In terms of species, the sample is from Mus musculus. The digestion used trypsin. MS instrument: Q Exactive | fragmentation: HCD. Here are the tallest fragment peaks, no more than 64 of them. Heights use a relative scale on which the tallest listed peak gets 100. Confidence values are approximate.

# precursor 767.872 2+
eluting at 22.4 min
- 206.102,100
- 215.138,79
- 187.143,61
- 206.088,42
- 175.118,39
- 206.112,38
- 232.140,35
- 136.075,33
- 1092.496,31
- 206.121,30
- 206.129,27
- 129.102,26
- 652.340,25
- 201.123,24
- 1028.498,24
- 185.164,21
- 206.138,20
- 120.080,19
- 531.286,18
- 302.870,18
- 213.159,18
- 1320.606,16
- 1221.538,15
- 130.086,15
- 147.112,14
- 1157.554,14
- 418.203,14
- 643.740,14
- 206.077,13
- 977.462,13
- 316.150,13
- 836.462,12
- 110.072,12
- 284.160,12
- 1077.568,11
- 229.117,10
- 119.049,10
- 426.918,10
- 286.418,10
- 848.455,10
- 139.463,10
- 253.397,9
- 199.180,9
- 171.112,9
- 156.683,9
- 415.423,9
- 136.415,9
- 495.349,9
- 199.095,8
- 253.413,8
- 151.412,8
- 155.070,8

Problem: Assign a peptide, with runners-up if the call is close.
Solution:
1) TLVEN[Deamidated]GEM[Oxidation]ILADGR (0.99)

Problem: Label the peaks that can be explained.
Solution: 175.118 -> y1 | 187.143 -> a2 | 215.138 -> b2 | 232.140 -> y2 | 418.203 -> y4 | 531.286 -> y5 | 977.462 -> y9 | 1028.498 -> y10-CH4SO | 1092.496 -> y10 | 1221.538 -> y11 | 1320.606 -> y12